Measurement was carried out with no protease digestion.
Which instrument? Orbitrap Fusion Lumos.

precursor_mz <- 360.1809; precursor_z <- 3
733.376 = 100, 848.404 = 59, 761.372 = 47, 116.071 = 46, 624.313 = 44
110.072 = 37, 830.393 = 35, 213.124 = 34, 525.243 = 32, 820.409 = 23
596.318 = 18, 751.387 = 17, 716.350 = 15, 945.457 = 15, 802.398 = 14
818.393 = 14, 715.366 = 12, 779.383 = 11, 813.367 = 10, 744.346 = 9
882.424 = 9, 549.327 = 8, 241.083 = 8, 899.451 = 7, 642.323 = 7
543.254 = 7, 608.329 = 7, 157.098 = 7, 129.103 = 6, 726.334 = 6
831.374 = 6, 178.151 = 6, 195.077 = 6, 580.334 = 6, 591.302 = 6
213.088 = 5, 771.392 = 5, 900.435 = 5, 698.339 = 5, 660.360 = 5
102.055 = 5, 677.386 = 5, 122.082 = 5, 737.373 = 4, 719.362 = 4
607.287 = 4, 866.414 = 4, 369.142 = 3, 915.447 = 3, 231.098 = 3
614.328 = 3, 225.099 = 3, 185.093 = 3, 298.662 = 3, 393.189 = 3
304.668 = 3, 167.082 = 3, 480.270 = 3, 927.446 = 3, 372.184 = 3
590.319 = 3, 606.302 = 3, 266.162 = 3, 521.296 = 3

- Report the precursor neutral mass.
  1077.521 Da, where the mass equals 3 times (m/z − 1.00728).

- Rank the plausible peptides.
  EEQRVHSPP (prob. 0.99)

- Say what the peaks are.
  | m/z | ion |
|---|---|
| 102.06 | a1 |
| 110.07 | imm H |
| 116.07 | y1 |
| 157.10 | int SP-CO |
| 167.08 | int SP-H2O |
| 185.09 | int SP |
| 213.12 | y2 |
| 225.10 | int HS |
| 231.10 | a2 |
| 241.08 | b2-H2O |
| 369.14 | b3-H2O |
| 480.27 | int RVHS |
| 521.30 | int QRVH |
| 525.24 | b4-H2O |
| 543.25 | b4 |
| 614.33 | a5 |
| 624.31 | b5-H2O |
| 642.32 | b5 |
| 751.39 | a6 |
| 761.37 | b6-H2O |
| 779.38 | b6 |
| 848.40 | b7-H2O |
| 866.41 | b7 |
| 945.46 | b8-H2O |

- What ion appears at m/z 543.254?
  The peak at m/z 543.254 is the ion b4, which here means the first 4 residues (EEQR), charge 1+.

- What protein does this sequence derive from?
  Mini-chromosome maintenance complex-binding protein (MCMBP, Q9BTE3), residues 292 to 300.

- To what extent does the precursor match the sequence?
  The error is +0.5 ppm, given a calculated m/z of 360.1807.